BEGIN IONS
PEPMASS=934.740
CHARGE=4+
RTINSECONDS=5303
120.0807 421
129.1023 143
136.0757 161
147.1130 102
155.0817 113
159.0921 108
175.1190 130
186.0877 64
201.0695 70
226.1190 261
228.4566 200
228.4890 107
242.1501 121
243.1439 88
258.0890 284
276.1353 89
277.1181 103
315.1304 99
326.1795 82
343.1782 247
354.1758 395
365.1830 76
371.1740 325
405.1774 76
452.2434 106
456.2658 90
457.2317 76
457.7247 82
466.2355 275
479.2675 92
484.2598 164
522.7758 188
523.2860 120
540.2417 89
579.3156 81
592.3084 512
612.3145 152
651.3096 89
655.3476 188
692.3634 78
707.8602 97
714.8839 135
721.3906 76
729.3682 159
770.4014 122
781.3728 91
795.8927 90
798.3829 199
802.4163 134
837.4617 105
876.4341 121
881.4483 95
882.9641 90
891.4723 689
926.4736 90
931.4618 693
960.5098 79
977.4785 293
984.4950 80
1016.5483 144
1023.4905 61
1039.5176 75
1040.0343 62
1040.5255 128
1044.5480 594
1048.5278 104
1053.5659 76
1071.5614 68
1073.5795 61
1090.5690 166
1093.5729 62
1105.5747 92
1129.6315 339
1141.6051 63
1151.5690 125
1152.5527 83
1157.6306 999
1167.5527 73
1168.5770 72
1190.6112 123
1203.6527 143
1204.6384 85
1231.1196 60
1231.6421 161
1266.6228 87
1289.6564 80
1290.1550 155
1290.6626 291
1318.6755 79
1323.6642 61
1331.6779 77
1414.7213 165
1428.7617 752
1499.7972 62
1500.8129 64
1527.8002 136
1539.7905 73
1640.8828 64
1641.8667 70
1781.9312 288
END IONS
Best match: TRNSPVFELLPCGIIQGEPGAQPQLITFHPSFNK (very strong)
Monoisotopic mass: 3734.9243 Da
Explained intensity: 72%
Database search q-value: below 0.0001
Protein's organism: Homo sapiens
Residues whose order the peaks leave open: T1-V6, P11-G13, G17-E18, P19-Q22, P23-Q24, P30-N33
Peak identities: 1157.6306 b10; 1428.7617 y12; 931.4618 b8; 891.4723 y16++; 1044.5480 b9; 592.3084 y5; 120.0807 Imm-F; 354.1758 internal-QPQ; 1129.6315 a10; 371.1740 internal-LPCG; 977.4785 y8; 1290.6626 y24++ M+1; 1781.9312 y16; 258.0890 internal-PCG; 466.2355 b8++; 226.1190 internal-QP; 655.3476 b6; 522.7758 b9++; 1090.5690 y9; 1414.7213 b13; 484.2598 internal-PCGII; 729.3682 y6; 1290.1550 y24++; 612.3145 internal-PCGIIQ; 1016.5483 a9; 129.1023 y1-H2O; 1203.6527 y10; 1527.8002 b14; 714.8839 y12++; 802.4163 b7; 770.4014 y13-NH3++; 242.1501 internal-IQ; 876.4341 y7; 155.0817 internal-PG; 1048.5278 y19++; 277.1181 internal-FE; 147.1130 y1; 315.1304 internal-QGE; 707.8602 b13++; 882.9641 y16-NH3++; 243.1439 y2-H2O; 457.7247 b8-NH3++; 579.3156 b10++; 984.4950 y18++; 457.2317 b8-H2O++; 365.1830 y6++; 1039.5176 y19-H2O++; 1539.7905 y13-NH3; 201.0695 internal-PC; 1500.8129 a14 M+1; 1640.8828 b15; 186.0877 internal-QG; 1499.7972 a14

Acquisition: The material is from Homo sapiens. Recorded for this sample: strain: HEK-293T; material: nuclear extract; extract: mNeonGreen-Trap immunoprecipitation. The digestion used trypsin. Tandem mass spectra were obtained on Orbitrap Exploris 480 by means of HCD fragmentation.